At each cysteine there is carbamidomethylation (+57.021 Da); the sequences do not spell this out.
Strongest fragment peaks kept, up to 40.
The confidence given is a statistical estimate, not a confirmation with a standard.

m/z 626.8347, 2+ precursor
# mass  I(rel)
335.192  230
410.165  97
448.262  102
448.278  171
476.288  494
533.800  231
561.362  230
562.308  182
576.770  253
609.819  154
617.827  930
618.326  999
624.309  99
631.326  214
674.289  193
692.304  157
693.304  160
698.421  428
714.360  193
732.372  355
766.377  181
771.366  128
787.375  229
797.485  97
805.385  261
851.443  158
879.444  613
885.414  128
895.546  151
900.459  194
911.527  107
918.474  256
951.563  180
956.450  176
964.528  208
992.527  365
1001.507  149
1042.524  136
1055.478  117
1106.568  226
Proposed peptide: EGDGPVHLITSK [0.99]
Share of listed intensity explained: 59%; Cleavages seen: 9 of 11; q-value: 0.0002; Precursor neutral mass: 1251.655 Da; Peptide ends: one end was not made by the enzyme
Assignments: 335.192 = y3, 448.278 = y4, 476.288 = y9++, 533.800 = y10++, 561.362 = y5, 562.308 = y11++, 617.827 = p-H2O++, 618.326 = p-NH3++, 674.289 = b7-H2O, 692.304 = b7, 698.421 = y6, 787.375 = b8-H2O, 797.485 = y7, 805.385 = b8, 900.459 = b9-H2O, 918.474 = b9, 951.563 = y9, 1001.507 = b10-H2O, 1106.568 = b11

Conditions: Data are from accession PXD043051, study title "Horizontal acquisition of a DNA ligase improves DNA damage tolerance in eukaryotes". Species of origin: Adineta vaga. Conditions of this sample: material: whole animal soluble protein extract. Proteolysis: trypsin. Instrument = timsTOF Pro.